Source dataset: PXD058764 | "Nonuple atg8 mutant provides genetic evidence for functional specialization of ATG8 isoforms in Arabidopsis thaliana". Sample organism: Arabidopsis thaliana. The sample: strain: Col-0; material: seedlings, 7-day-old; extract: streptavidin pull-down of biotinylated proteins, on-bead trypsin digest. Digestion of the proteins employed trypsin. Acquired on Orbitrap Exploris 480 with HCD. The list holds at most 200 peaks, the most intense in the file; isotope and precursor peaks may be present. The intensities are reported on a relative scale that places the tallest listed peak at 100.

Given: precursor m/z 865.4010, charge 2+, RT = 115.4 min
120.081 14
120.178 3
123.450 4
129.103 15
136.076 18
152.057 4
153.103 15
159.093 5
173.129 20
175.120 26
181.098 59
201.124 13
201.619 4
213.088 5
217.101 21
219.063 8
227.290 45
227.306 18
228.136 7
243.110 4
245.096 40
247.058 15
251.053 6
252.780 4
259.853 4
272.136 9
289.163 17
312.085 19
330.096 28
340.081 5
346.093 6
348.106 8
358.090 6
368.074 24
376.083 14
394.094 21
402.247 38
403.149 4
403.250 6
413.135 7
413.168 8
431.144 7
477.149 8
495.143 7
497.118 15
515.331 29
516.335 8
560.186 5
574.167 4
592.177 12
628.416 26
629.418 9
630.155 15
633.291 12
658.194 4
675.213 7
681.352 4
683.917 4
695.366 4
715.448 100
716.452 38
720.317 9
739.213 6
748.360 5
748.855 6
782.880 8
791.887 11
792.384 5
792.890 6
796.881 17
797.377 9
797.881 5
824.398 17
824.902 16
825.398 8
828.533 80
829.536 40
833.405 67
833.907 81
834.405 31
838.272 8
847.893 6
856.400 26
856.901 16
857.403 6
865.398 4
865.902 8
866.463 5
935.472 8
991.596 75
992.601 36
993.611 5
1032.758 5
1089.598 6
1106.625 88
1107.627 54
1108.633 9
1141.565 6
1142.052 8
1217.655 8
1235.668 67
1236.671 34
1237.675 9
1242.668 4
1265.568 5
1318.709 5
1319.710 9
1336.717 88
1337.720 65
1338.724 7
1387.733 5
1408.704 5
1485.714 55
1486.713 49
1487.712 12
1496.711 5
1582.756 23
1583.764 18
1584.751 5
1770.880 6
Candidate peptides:
1. M[+15.9949]PC[+45.9877]TEDYLSLILNR | confident
Mods: oxidation on M1 and methylthio (MMTS) blocking on C3
Calculated monoisotopic mass: 1728.7885 Da
Cleavages seen: 13 of 13
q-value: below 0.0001
Protein match: Albumin (ALB, P02769)
Taxon: Bos taurus
Measured neutral mass: 1728.787 Da
Residues whose order the peaks leave open: none
Assignments: 136.076: imm Y, 173.129: LS-28 internal, 175.120: y1, 181.098: b2-64, 201.124: LS internal, 217.101: a2, 219.063: PC[+45.9877]-28 internal, 228.136: LN internal, 245.096: b2, 247.058: PC[+45.9877] internal, 251.053: C[+45.9877]T internal, 272.136: y2-17, 289.163: y2, 330.096: b3-64, 348.106: PC[+45.9877]T internal, 376.083: b3-18, 394.094: b3, 402.247: y3, 403.250: y3 iso1, 431.144: b4-64, 477.149: PC[+45.9877]TE internal, 495.143: b4, 515.331: y4, 516.335: y4 iso1, 560.186: b5-64, 592.177: PC[+45.9877]TED internal, 628.416: y5, 629.418: y5 iso1, 675.213: b6-64, 715.448: y6, 716.452: y6 iso1, 739.213: b6, 782.880: y13-18^2, 791.887: y13^2, 792.384: y13^2 iso1, 792.890: y13^2 iso2, 828.533: y7, 829.536: y7 iso1, 833.405: parent-64^2, 833.907: parent-64^2 iso1, 834.405: parent-64^2 iso2, 856.400: parent-18^2, 856.901: parent-18^2 iso1, 857.403: parent-18^2 iso2, 991.596: y8, 992.601: y8 iso1, 993.611: y8 iso2, 1089.598: y9-17, 1106.625: y9, 1107.627: y9 iso1, 1108.633: y9 iso2, 1217.655: y10-18, 1235.668: y10, 1236.671: y10 iso1, 1237.675: y10 iso2, 1318.709: y11-18, 1336.717: y11, 1337.720: y11 iso1, 1338.724: y11 iso2, 1485.714: y12, 1486.713: y12 iso1, 1487.712: y12 iso2, 1582.756: y13, 1583.764: y13 iso1